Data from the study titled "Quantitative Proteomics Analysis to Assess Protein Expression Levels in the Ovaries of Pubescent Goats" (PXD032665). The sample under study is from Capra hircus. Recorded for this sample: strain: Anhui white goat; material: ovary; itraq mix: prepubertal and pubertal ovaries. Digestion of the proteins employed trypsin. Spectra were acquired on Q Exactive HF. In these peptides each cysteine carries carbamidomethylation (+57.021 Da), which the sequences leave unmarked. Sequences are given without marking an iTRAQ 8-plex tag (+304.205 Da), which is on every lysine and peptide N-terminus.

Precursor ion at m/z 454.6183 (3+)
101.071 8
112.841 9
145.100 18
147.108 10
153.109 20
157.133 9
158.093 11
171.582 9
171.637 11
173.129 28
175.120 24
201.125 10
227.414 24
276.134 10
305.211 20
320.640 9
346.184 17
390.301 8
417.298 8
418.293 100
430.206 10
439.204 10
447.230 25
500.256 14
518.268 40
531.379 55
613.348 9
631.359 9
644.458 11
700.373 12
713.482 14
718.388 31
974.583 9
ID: ILISLATGNR - 0.99
PTMs: only the fixed ones; Monoisotopic mass: 1360.8345 Da; Precursor mass error: -1.1 ppm; Backbone bonds with an ion: 8 of 9; Stretches of unproven order: G8-N9
Assignments: 418.293: b1 | 531.379: b2 | 518.268: y5 | 718.388: y7 | 173.129: int IS-CO | 447.230: y4 | 175.120: y1 | 305.211: intact tag | 346.184: y3 | 713.482: b4-H2O | 500.256: y5-H2O | 700.373: y7-H2O | 644.458: b3 | 158.093: y1-NH3 | 430.206: y4-NH3 | 201.125: int IS | 613.348: y6-H2O | 631.359: y6 | 390.301: a1